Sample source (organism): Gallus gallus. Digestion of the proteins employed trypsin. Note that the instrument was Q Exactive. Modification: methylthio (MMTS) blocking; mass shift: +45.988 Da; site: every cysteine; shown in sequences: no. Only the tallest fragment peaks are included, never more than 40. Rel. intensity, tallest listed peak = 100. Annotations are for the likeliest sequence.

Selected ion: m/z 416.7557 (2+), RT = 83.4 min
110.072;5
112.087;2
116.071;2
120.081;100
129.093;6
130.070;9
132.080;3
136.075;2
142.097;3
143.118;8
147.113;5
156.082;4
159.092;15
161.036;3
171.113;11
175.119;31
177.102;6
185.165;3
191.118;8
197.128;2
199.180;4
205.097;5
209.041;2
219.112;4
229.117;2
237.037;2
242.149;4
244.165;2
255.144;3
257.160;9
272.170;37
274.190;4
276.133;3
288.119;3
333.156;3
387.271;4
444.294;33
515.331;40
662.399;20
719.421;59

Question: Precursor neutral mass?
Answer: 831.497 Da, from (m/z − 1.00728) × 2.

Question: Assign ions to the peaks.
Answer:
immonium R-NH3 112.087
immonium F 120.081
a2+ 143.118
b2+ 171.113
y1+ 175.119
internal-GF-CO 177.102
internal-FA-CO 191.118
internal-GF 205.097
internal-FA 219.112
internal-AGI 242.149
y2-NH3+ 257.160
y2+ 274.190
internal-GFA 276.133
internal-GFAG 333.156
y3+ 387.271
y4+ 444.294
y5+ 515.331
y6+ 662.399
y7+ 719.421

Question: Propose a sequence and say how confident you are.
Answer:
#1 LGFAGIVR	0.99